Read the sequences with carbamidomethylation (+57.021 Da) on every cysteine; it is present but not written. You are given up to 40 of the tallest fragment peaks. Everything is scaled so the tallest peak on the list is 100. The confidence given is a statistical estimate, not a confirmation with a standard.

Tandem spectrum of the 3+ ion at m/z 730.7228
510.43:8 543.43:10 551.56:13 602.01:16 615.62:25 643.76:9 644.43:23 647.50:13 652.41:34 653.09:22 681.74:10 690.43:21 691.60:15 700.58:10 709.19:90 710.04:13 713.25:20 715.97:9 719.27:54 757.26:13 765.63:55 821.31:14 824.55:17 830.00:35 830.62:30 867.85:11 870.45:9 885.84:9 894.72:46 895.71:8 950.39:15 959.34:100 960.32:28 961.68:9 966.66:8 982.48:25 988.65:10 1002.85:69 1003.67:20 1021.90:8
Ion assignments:
510.43: y4
647.50: y5 +H
988.65: y8 +DLL
551.56: y9 2+ +I
652.41: y11 2+ +TT
709.19: y12 2+ +L
765.63: y13 2+ +L
830.00: y14 2+ +E
894.72: y15 2+ +E
959.34: y16 2+ +E
1002.85: y17 2+ +S
715.97: b12 2+
961.68: b16 2+
602.01: y10 2+ or b10 2+
Best match: WSEEELLTTIDLLHLQNK[Label:13C(6)15N(2)] (99%)
PTMs: a heavy SILAC label on K18; Chemical formula: C92[13C]6H156N22[15N]2O32; Calculated monoisotopic mass: 2189.1459 Da; Mass error: +0.3 ppm; Intensity explained: 53%; Protein match: Uncharacterized protein (NCTC13131_01211, A0A8S1I6G1); Residues: 23-40; Taxon: Staphylococcus aureus

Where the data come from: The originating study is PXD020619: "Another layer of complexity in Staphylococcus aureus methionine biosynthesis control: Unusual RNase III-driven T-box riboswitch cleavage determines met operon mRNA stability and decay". Sample species: Staphylococcus aureus subsp. aureus str. Newman. Digest: trypsin. Acquired with CID fragmentation. Fragment masses are of low resolution, good to about 0.5 m/z.